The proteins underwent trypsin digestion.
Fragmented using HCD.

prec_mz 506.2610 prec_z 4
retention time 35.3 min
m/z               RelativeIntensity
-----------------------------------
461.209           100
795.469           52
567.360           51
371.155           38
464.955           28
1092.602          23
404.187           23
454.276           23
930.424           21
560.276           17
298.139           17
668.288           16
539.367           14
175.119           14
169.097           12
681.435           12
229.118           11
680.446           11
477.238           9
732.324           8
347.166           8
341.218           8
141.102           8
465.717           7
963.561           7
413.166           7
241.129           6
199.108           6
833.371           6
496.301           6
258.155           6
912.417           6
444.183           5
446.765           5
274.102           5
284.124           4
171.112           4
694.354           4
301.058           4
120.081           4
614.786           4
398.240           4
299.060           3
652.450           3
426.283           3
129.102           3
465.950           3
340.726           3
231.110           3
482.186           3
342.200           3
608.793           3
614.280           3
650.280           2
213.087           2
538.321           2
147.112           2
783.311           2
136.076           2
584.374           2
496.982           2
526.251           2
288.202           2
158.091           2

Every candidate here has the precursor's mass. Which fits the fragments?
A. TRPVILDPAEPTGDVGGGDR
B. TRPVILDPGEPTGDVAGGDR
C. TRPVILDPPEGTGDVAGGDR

TRPVILDPAEPTGDVGGGDR, option A.

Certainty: 99%
Matched peaks:
- 141.10: internal PA-CO
- 158.09: y1-NH3
- 169.10: internal PA
- 171.11: internal PT-CO
- 175.12: y1
- 199.11: internal PT
- 213.09: internal DP
- 229.12: internal LD
- 231.11: y5++
- 241.13: b2-NH3
- 258.16: b2
- 274.10: internal TGD
- 284.12: internal DPA
- 298.14: internal PAE
- 340.73: b6++
- 342.20: internal ILD
- 347.17: y3
- 371.16: internal PTGD
- 398.24: b7++
- 404.19: y4
- 413.17: internal DPAE
- 426.28: a4
- 444.18: y5-NH3
- 446.77: b8++
- 454.28: b4
- 461.21: y5
- 465.72: y10++
- 538.32: internal PVILD
- 539.37: a5
- 560.28: y6
- 567.36: b5
- 614.28: y13++
- 614.79: y13++ isotope
- 652.45: a6
- 680.45: b6
- 732.32: y8
- 795.47: b7
- 833.37: y9
- 912.42: y10-H2O
- 930.42: y10
- 963.56: b9
- 1092.60: b10